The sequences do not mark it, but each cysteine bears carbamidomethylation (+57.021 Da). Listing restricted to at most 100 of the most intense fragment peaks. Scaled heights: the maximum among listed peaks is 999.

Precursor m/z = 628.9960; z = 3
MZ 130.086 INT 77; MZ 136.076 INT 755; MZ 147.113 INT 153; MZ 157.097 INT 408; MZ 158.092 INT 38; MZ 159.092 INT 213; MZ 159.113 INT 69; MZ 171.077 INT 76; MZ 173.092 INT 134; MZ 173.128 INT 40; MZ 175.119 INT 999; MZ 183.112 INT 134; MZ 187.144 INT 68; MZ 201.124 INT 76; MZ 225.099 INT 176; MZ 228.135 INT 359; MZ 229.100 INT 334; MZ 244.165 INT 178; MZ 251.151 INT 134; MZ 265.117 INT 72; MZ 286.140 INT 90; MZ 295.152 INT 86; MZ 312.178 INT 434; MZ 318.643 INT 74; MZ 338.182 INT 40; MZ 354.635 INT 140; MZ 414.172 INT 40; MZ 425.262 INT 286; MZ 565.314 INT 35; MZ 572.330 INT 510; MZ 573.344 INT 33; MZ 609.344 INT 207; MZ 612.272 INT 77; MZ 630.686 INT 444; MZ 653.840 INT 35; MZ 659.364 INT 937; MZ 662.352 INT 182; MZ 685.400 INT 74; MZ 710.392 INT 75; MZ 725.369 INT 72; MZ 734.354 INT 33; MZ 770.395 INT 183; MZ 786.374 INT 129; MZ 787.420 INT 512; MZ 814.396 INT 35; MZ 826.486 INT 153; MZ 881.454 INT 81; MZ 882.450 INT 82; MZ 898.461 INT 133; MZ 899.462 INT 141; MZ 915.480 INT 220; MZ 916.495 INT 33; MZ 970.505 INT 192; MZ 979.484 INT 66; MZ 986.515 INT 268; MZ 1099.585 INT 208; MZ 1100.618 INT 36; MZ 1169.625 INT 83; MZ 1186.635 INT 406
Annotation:
136.08 Imm-Y
157.10 b2
158.09 y1-NH3
173.13 internal-SL-CO
175.12 y1
183.11 internal-SL-H2O
201.12 internal-SL
225.10 internal-HS
251.15 internal-LH
286.14 b3
295.15 y2-NH3
312.18 y2
338.18 internal-LHS
425.26 y3
572.33 y4
653.84 y11-NH3^2
659.36 y5
662.35 y11^2
770.40 y6-NH3
786.37 b7
787.42 y6
881.45 b8-H2O
882.45 b8-H2O 13C
898.46 y7-NH3
899.46 b8
915.48 y7
970.51 b9
986.52 y8
1186.64 y10
Peptide call: GVEYLHSLAQQSFIHR
Confidence in the match: 99%
Formula: C85H129N25O24 | Share of listed intensity explained: 68% | Cleavages seen: 13 of 15 | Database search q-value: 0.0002

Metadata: Taxonomy: Arabidopsis thaliana. Sample conditions: strain: Col-0; material: roots; treatment: naphthyl acetic acid; dose: 5 µM; time: 3 days after treatment (17 days growth); medium: 0.3x Murashige and Skoog, 1% sucrose, liquid; extract: anti-GFP co-immunoprecipitation of crosslinked microsomes. Enzyme used for proteolysis: trypsin. Mass spectrometer used: Q Exactive.